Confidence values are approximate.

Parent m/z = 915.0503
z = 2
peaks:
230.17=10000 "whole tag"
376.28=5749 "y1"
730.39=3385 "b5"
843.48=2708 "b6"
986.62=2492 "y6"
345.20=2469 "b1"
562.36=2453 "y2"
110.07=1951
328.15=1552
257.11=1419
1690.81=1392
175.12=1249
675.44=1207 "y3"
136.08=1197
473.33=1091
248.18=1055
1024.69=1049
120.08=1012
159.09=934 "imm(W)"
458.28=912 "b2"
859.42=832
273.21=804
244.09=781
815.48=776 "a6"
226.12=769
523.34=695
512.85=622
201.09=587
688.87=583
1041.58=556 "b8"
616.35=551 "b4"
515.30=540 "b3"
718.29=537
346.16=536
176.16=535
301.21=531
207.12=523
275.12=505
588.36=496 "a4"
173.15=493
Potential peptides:
1. (tmt)-DIGTNLPTLLWK(tmt), probability 99%
Mods: a TMT 6/10/11-plex tag on the N-terminus and a TMT 6/10/11-plex tag on K12
Calculated mass: 1828.0864 Da
Precursor error: -0.2 ppm
Intensity explained: 61%
From protein: Threonylcarbamoyladenosine tRNA methylthiotransferase (CDKAL1, Q5VV42)
Protein's organism: Homo sapiens
Residues the ladder does not order: P7-T8

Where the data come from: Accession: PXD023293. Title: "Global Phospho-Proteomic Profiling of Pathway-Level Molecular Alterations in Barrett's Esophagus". Organism: Homo sapiens. Sample conditions: material: esophageal biopsy; multiplexed: Barrett's esophagus, paired adjacent normal and non-Barrett's control biopsies. Peptides were produced with trypsin as the protease. Mass spectrometer: Q Exactive HF-X. Fragment peaks have been charge-reduced to 1+ wherever their charge could be determined.